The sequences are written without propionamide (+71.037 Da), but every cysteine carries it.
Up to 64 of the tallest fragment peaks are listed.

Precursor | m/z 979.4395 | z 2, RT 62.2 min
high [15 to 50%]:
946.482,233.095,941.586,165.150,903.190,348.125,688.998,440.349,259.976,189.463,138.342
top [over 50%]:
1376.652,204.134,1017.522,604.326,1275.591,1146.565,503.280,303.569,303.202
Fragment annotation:
- 1376.652: y13
- 204.134: y2
- 1017.522: y10
- 604.326: y6
- 1275.591: y12
- 1146.565: y11
- 503.280: y5
- 303.202: y3
- 946.482: y9
- 233.095: b2
- 348.125: b3
Peptide candidates:
1. MTDSFTEQ[Deamidated]ADQVTAEVGK (99%)
Calculated mass: 1956.8623 Da
Precursor mass error: +1.1 ppm
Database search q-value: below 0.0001
Protein match: Dihydropteridine reductase (QDPR, Q3T0Z7)
Position in protein: 54-71
Protein's organism: Bos taurus
Measured neutral mass: 1956.864 Da

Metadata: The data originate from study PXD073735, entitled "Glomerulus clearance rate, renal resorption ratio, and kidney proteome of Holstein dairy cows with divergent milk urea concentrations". Sample organism: Bos taurus. The study asks why Holstein dairy cows with high milk urea concentrations have lower renal clearance of urea, uric acid and creatinine. It compares renal clearance and the kidney cortex and medulla proteome of 9 high-milk-urea cows with 9 low-milk-urea cows kept on the same diet. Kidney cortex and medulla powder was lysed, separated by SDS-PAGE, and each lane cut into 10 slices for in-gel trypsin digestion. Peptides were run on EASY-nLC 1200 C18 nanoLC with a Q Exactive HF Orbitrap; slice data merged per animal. Cleavage enzyme: trypsin. The instrument was Q Exactive HF.